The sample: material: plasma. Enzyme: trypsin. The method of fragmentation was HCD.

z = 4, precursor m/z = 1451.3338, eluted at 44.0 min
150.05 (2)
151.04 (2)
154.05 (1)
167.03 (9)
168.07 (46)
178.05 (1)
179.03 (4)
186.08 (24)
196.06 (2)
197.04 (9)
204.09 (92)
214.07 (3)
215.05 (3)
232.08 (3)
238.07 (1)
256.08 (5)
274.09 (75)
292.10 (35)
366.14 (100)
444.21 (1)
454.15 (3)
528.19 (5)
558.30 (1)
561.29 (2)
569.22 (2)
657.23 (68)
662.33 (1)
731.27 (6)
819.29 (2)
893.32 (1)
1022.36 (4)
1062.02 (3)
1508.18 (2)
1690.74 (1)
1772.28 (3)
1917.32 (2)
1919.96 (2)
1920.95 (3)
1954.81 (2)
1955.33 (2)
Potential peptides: not identified